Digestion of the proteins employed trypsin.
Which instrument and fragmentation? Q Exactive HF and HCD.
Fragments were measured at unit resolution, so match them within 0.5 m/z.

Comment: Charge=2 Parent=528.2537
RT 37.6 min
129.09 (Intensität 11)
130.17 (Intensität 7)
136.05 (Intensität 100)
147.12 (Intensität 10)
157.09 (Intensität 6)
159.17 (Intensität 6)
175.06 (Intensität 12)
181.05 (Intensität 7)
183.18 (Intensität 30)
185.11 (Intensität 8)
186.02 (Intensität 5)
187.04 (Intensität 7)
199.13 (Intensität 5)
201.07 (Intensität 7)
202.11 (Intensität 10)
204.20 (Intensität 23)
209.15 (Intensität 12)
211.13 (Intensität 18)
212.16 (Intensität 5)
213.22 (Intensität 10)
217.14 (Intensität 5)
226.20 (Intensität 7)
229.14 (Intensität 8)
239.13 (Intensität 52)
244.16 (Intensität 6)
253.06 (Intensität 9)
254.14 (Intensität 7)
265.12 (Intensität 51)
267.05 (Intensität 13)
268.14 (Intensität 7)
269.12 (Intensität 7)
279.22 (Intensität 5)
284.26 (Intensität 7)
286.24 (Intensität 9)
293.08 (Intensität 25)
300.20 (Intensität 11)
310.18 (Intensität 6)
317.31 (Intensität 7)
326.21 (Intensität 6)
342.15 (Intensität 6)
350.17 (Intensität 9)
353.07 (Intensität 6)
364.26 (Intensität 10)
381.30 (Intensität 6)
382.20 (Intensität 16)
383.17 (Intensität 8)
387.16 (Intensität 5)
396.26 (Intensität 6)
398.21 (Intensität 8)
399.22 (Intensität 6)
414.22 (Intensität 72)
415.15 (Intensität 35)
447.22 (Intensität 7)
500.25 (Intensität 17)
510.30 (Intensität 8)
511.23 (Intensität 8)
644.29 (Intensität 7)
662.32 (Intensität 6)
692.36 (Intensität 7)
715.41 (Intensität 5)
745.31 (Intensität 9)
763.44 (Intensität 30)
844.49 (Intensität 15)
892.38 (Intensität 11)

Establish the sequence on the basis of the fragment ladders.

Precursor record: m/z 528.2537 | charge 2+ | neutral mass 1054.493 Da.

y series (read from the C-terminus; start 19.018, water plus a proton):
y1 147.12: +128.10 = K/Q
y2 204.20: +57.08 = G
y3 317.31: +113.11 = L/I
y4 414.22: +96.91 = P
y6 692.36: +278.14 = perhaps D + Y, or F + M, or M + M(+15.99) (order unknown)
y7 763.44: +71.08 = A
y8 892.38: +128.94 = E
From the final y ion to the whole peptide (MH+): 163.12 = Y

Beginning at a proton (1.007), read the b ions from the N-terminus:
b2 293.08: +292.07 = perhaps E + Y (order unknown)
b3 364.26: +71.18 = A

Combined: YEA<gap 278.14>PLG(K/Q). These steps give only the mass of each gap. L is written for L/I.

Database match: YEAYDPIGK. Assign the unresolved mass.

YD accounts for the 278.14 gap (calc. 278.090).
The peptide's calculated mass is 1054.497 Da.

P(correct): 99%
Peak annotations: [(129.09, "y1-H2O"), (147.12, "y1"), (187.04, "y2-NH3"), (204.20, "y2"), (265.12, "a2"), (293.08, "b2"), (300.20, "y3-NH3"), (317.31, "y3"), (364.26, "b3"), (382.20, "y7²⁺"), (414.22, "y4"), (692.36, "y6"), (745.31, "y7-H2O"), (763.44, "y7"), (892.38, "y8")]